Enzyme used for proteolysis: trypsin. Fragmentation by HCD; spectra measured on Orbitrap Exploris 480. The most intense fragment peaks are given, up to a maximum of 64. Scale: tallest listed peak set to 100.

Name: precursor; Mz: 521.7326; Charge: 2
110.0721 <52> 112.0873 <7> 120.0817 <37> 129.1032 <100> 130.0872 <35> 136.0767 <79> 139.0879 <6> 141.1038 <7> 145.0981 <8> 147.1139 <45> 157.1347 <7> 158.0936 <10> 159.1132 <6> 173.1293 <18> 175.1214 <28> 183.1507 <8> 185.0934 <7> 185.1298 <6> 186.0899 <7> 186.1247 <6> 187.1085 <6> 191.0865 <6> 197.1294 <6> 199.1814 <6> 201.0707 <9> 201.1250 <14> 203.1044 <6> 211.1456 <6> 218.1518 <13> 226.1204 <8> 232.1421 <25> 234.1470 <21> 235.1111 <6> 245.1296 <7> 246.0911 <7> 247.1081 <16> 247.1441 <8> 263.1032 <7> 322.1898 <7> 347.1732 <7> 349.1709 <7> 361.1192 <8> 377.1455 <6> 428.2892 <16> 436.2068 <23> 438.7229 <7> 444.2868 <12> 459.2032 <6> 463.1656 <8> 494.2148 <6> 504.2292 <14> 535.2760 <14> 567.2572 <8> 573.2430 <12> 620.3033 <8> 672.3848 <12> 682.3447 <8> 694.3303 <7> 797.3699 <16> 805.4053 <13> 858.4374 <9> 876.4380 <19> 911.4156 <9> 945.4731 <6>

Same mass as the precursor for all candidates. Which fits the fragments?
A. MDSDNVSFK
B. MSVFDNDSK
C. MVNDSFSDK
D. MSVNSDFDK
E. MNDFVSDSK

It's E: MNDFVSDSK. Totals of matched b and y ions: 2 for A, 4 for B, 3 for C, 2 for D and 10 for E.

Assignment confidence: almost certain, 99%
Peak labels:
Imm-F 120.0817
y1-H2O 129.1032
y1-NH3 130.0872
y1 147.1139
y2 234.1470
b2 246.0911
y3 349.1709
b3 361.1192
internal NDF 377.1455
y4 436.2068
y5 535.2760
y6 682.3447
y7 797.3699
y8 911.4156